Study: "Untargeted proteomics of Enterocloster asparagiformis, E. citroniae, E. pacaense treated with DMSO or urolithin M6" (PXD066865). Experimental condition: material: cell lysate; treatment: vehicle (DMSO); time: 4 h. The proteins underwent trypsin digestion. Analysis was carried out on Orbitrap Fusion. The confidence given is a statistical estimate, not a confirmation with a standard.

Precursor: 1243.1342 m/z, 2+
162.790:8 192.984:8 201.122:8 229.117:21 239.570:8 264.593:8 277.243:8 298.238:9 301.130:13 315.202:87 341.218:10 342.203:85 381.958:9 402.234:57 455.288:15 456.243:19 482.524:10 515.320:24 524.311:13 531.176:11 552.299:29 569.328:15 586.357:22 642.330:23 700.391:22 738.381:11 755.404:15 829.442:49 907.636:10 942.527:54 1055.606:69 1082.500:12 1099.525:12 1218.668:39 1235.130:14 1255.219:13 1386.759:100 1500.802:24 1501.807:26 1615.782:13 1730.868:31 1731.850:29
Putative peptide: IDIINWDDNPAYLIENALSPAK
Posterior probability: 0.99
Precursor mass error: +0.1 ppm
Backbone bonds with an ion: 16 of 21
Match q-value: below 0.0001
Neutral mass: 2484.254 Da
Interpreted peaks:
| m/z | ion |
|---|---|
| 201.12 | a2 |
| 229.12 | b2 |
| 301.13 | NW internal |
| 315.20 | y3 |
| 341.22 | IIN internal |
| 342.20 | b3 |
| 402.23 | y4 |
| 455.29 | b4 |
| 456.24 | DIIN internal |
| 515.32 | y5 |
| 552.30 | b5-17 |
| 569.33 | b5 |
| 586.36 | y6 |
| 700.39 | y7 |
| 738.38 | b6-17 |
| 755.40 | b6 |
| 829.44 | y8 |
| 942.53 | y9 |
| 1055.61 | y10 |
| 1218.67 | y11 |
| 1386.76 | y13 |
| 1500.80 | y14 |
| 1501.81 | y14 13C |
| 1730.87 | y16 |